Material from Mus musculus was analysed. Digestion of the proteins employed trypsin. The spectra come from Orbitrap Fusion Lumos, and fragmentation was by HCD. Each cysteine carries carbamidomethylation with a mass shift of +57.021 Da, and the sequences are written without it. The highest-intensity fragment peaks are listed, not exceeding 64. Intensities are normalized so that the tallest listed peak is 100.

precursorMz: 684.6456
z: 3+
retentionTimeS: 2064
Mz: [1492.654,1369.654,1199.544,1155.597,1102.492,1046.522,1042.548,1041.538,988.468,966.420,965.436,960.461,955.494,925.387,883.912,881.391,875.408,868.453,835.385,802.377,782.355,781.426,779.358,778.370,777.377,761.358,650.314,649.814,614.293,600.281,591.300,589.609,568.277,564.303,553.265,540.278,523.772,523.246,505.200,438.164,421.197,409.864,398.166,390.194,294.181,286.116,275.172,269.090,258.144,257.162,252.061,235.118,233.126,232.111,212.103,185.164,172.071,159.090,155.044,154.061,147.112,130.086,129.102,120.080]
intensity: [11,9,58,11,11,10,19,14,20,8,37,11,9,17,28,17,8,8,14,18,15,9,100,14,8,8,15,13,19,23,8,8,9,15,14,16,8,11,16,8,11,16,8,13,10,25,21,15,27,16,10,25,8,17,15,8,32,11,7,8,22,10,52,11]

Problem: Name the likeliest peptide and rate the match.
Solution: NGNPNGEGLPHWPEYDQK
Match probability: 0.99
Could also be: nothing close

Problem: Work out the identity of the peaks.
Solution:
y1-H2O+: 129.10
y1-NH3+: 130.09
y1+: 147.11
b2-H2O+: 154.06
b2-NH3+: 155.04
W immonium: 159.09
b2+: 172.07
int NP: 212.10
int PH: 235.12
y2-H2O+: 257.16
y2-NH3+: 258.14
b3-NH3+: 269.09
y2+: 275.17
b3+: 286.12
y3+: 390.19
int PNGE: 398.17
int PHW: 421.20
y4+: 553.27
int PNGEGL: 568.28
y15+++: 589.61
y9++: 600.28
y6-H2O+: 761.36
y13++: 778.37
y6+: 779.36
y14++: 835.39
y15-NH3++: 875.41
y15++: 883.91
y7+: 965.44
y8+: 1102.49
y9+: 1199.54
y11+: 1369.65